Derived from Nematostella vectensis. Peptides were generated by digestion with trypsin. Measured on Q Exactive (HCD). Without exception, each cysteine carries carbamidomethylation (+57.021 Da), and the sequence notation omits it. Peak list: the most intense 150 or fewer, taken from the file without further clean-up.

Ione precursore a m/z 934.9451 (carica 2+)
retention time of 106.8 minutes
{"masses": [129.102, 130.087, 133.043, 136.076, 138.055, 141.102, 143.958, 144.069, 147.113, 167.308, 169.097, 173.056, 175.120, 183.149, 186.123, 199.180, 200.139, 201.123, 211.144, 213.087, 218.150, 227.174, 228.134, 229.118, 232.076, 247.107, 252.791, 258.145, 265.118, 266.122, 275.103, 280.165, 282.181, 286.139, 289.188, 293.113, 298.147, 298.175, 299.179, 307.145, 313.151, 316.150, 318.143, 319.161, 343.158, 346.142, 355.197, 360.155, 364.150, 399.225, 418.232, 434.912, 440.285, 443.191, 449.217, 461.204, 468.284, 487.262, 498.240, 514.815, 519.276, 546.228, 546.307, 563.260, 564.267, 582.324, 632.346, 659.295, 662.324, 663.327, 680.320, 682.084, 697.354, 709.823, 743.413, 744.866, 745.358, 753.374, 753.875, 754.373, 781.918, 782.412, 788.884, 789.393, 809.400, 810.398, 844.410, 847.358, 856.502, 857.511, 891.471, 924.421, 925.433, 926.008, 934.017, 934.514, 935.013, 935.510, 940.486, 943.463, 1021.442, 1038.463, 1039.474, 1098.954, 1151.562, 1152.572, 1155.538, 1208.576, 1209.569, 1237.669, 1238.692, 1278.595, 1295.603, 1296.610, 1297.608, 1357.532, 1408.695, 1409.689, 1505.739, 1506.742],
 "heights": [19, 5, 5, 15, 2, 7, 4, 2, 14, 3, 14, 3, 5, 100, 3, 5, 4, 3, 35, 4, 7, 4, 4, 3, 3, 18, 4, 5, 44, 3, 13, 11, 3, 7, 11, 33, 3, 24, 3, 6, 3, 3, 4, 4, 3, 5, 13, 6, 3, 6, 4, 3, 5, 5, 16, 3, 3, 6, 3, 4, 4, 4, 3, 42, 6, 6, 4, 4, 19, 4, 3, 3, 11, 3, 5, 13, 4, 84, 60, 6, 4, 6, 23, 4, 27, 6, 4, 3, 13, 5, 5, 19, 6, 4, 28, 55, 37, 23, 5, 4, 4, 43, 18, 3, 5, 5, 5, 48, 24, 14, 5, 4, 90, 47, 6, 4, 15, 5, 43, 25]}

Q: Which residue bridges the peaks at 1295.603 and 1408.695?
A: Spacing 113.092 -> leucine or isoleucine (L/I), residue mass 113.084.

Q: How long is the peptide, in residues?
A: Peptide length = 17 residues.

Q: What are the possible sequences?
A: EYAPISGLNDFVNCAAK (confidence 0.99)

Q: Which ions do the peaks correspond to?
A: y1-H2O at 129.102, y1-NH3 at 130.087, imm C(cam) at 133.043, imm Y at 136.076, int(AP-CO) at 141.102, y1 at 147.113, int(AP) at 169.097, int(PI-CO) at 183.149, y2-H2O at 200.139, y2-NH3 at 201.123, int(PI) at 211.144, y2 at 218.150, int(LN) at 228.134, int(CA) at 232.076, int(ISG) at 258.145, a2 at 265.118, a2 M+1 at 266.122, b2-H2O at 275.103, int(PIS-H2O) at 280.165, int(API) at 282.181, y3 at 289.188, b2 at 293.113, int(PIS) at 298.175, int(PIS) M+1 at 299.179, int(LND) at 343.158, b3-H2O at 346.142, int(PISG) at 355.197, b3 at 364.150, b4-H2O at 443.191, y4 at 449.217, b4 at 461.204, int(PISGL) at 468.284, y5-NH3 at 546.228, y5 at 563.260, y5 M+1 at 564.267, int(PISGLN) at 582.324, y6 at 662.324, y6 M+1 at 663.327, y14-NH3++ at 744.866, y14++ at 753.374, y14++ M+1 at 753.875, y14++ M+2 at 754.373, y15++ at 788.884, y15++ M+1 at 789.393, y7 at 809.400, y7 M+1 at 810.398, y8 at 924.421, y8 M+1 at 925.433, y9-NH3 at 1021.442, y9 at 1038.463, y9 M+1 at 1039.474, y10 at 1151.562, y10 M+1 at 1152.572, y11 at 1208.576, y11 M+1 at 1209.569, y12-NH3 at 1278.595, y12 at 1295.603, y12 M+1 at 1296.610, y12 M+2 at 1297.608, y13 at 1408.695, y13 M+1 at 1409.689, y14 at 1505.739, y14 M+1 at 1506.742